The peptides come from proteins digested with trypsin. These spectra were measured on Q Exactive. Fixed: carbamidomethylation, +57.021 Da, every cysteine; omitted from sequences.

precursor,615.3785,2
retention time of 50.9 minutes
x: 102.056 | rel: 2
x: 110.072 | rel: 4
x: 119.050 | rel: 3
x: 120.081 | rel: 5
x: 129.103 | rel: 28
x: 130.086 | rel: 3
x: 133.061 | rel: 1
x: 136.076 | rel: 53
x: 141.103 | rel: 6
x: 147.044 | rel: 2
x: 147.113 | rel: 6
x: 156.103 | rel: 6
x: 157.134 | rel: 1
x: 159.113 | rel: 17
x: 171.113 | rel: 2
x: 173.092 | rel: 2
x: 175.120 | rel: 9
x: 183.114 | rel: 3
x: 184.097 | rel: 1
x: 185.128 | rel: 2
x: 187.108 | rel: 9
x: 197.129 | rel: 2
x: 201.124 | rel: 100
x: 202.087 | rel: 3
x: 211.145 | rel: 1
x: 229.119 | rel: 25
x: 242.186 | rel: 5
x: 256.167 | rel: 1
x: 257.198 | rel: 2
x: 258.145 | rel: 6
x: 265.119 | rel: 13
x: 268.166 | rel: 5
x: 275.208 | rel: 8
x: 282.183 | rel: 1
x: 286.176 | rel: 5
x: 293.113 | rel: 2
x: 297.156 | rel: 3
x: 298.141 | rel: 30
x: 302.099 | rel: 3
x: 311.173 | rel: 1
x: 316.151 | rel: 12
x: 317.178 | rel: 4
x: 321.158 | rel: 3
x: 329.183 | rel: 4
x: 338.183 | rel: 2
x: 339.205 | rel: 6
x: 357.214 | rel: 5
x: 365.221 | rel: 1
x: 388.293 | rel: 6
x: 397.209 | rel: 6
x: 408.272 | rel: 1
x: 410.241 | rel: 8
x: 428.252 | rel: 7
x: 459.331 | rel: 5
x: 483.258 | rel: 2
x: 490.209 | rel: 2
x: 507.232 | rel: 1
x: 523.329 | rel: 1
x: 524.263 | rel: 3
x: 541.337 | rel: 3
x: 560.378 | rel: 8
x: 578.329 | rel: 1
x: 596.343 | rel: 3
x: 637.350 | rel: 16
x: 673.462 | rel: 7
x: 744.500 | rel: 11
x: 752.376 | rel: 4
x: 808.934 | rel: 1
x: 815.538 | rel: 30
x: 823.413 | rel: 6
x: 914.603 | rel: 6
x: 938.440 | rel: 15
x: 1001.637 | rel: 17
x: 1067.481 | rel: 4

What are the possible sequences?
DISVAALTALKK (confidence 99%)

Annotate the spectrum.
129.103 is y1-18, 130.086 is y1-17, 147.113 is y1, 157.134 is internal-AL-28, 159.113 is internal-SV-28, 171.113 is internal-VA, 173.092 is internal-TA, 185.128 is internal-AL, 187.108 is internal-SV, 201.124 is a2, 229.119 is b2, 242.186 is internal-LK, 256.167 is internal-AAL, 257.198 is y2-18, 258.145 is internal-SVA, 268.166 is internal-ALT-18, 275.208 is y2, 286.176 is internal-ALT, 298.141 is b3-18, 316.151 is b3, 329.183 is internal-SVAA, 357.214 is internal-AALT, 388.293 is y3, 397.209 is b4-18, 408.272 is y8^2, 459.331 is y4, 560.378 is y5, 673.462 is y6, 744.500 is y7, 815.538 is y8, 914.603 is y9, 1001.637 is y10
Likely interfering peptide: YEDADLWYR, charge 2, m/z 615.78; its peaks: 175.120 is y1, 293.113 is b2, 338.183 is y2, 524.263 is y3, 637.350 is y4, 752.376 is y5, 823.413 is y6, 938.440 is y7, 1067.481 is y8